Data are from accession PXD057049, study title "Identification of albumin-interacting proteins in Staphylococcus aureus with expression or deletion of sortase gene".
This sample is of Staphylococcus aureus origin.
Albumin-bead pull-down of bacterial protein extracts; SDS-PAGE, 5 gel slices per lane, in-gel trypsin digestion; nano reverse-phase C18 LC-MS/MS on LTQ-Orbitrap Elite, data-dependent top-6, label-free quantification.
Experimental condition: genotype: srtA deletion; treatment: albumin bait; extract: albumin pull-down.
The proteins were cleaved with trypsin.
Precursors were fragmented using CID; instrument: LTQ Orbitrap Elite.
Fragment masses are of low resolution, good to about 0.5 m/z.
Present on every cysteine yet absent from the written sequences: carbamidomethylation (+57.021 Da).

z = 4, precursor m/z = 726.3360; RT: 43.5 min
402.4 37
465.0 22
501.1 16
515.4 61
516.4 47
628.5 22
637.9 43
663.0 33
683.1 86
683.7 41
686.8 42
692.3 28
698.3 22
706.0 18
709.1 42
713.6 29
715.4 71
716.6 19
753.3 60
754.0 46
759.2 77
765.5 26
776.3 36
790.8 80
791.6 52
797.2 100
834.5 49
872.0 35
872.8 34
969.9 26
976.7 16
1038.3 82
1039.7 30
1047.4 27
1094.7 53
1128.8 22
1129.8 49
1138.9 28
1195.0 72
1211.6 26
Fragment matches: 402.4 -> y3, 515.4 -> y4, 628.5 -> y5, 715.4 -> y6, 1128.8 -> y18²⁺, 776.3 -> b6, 834.5 -> b13²⁺, 1038.3 -> b16²⁺, 692.3 -> b16³⁺, 1094.7 -> b17²⁺, 698.3 -> y6-NH3, 716.6 -> y6 isotope
Match: CCTKPESE(me)RM(ox)PCTEDYLSLILNR (0.35) / CCTKPESER(me)M(ox)PCTEDYLSLILNR (0.20) / CCTKPE(me)SERM(ox)PCTEDYLSLILNR (0.15) / CCTKPESERM(ox)PCTE(me)DYLSLILNR (0.05)
Positional isomers that this scan does not fully resolve.
Neutral mass: 2901.315 Da